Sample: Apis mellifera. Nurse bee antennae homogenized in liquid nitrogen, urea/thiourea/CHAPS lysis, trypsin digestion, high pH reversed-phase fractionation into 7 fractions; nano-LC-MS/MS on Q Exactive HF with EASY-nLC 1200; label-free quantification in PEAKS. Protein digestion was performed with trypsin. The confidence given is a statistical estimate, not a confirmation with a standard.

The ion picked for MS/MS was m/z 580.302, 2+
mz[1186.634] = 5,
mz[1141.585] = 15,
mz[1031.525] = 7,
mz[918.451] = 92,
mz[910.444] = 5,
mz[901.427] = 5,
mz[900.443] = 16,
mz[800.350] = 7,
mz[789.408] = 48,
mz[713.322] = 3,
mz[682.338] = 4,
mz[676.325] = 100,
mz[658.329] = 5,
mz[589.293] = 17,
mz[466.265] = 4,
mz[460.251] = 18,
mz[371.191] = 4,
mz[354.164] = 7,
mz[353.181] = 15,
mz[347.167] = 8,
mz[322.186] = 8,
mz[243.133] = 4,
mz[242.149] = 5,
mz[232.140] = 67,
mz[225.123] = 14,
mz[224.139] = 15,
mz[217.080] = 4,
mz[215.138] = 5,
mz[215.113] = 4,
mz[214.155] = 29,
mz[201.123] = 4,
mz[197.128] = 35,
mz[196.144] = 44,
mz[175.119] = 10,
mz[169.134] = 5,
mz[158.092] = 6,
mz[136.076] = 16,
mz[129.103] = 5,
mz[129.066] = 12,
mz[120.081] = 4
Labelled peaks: 175.119 is y1, 232.140 is y2, 347.167 is y3, 460.251 is y4, 589.293 is y5, 676.325 is y6, 789.408 is y7, 918.451 is y8, 1031.525 is y9, 242.149 is b2, 371.191 is b3, 158.092 is y1-NH3, 215.113 is y2-NH3, 900.443 is y8-H2O, 901.427 is y8-NH3, 224.139 is b2-H2O, 225.123 is b2-NH3, 353.181 is b3-H2O, 354.164 is b3-NH3, 466.265 is b4-H2O, 682.338 is b6-H2O, 910.444 is b8-H2O, 214.155 is a2, 201.123 is int IS, 215.138 is int IE-CO, 217.080 is int SE, 243.133 is int IE
Candidates, best first: {"QIEISEIDGR": 0.99}
Calculated monoisotopic mass: 1158.5881 Da; Intensity explained: 76%; Cleavages seen: 9 of 9; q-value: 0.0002; From protein: Lamin-C isoform X1 (LOC413222, A0A7M7IPV2); Measured neutral mass: 1158.589 Da; Order not fixed by the main ion series: none